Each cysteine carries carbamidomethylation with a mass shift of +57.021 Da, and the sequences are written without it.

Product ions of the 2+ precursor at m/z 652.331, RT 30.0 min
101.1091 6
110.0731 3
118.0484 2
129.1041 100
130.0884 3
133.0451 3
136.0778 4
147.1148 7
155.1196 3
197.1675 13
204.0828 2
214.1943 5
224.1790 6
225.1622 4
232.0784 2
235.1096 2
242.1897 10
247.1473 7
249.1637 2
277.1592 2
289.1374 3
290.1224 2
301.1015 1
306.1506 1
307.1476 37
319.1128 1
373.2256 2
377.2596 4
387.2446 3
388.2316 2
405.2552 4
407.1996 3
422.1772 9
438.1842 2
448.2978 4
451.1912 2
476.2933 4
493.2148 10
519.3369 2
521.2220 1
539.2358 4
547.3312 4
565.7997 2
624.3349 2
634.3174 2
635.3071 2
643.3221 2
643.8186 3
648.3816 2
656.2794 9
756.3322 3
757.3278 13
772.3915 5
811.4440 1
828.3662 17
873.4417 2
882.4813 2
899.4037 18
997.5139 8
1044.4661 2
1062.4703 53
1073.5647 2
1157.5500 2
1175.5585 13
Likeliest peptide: KIYAATYADCK
Match confidence: 99%
Lower-ranked matches: nothing close
Modified residues: only the fixed ones; Formula: C58H90N14O18S; Share of listed intensity explained: 86%; Cleavages seen: 10 of 10; From protein: L-lactate dehydrogenase (ldh, A0AAW9JV33); Organism: Carnobacterium maltaromaticum; Residues whose order the peaks leave open: none
Fragment matches:
m/z 101.1091: a1
m/z 129.1041: y1-H2O
m/z 130.0884: y1-NH3
m/z 133.0451: immonium C(cam)
m/z 136.0778: immonium Y
m/z 147.1148: y1
m/z 214.1943: a2
m/z 224.1790: b2-H2O
m/z 225.1622: b2-NH3
m/z 235.1096: internal YA
m/z 242.1897: b2
m/z 249.1637: internal IY-CO
m/z 277.1592: internal IY
m/z 289.1374: y2-H2O
m/z 290.1224: y2-NH3
m/z 306.1506: internal YAA
m/z 307.1476: y2
m/z 377.2596: a3
m/z 387.2446: b3-H2O
m/z 388.2316: b3-NH3
m/z 405.2552: b3
m/z 407.1996: internal YAAT
m/z 422.1772: y3
m/z 448.2978: a4
m/z 451.1912: internal TYAD
m/z 476.2933: b4
m/z 493.2148: y4
m/z 519.3369: a5
m/z 547.3312: b5
m/z 643.3221: precursor-H2O^2
m/z 643.8186: precursor-NH3^2
m/z 648.3816: b6
m/z 656.2794: y5
m/z 757.3278: y6
m/z 811.4440: b7
m/z 828.3662: y7
m/z 882.4813: b8
m/z 899.4037: y8
m/z 997.5139: b9
m/z 1044.4661: y9-H2O
m/z 1062.4703: y9
m/z 1157.5500: b10
m/z 1175.5585: y10
Apparently also in the isolation window: CASLTPAEQAEK/2 at m/z 652.82, with b2 232.0784, b3 319.1128, y7 772.3915, y8 873.4417, y10 1073.5647

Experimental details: Sample details: material: bacterial cells; medium: meat simulation medium; time: exponential growth phase. The digest was prepared with trypsin. The measurements used Q Exactive HF-X as the mass spectrometer and HCD for fragmentation.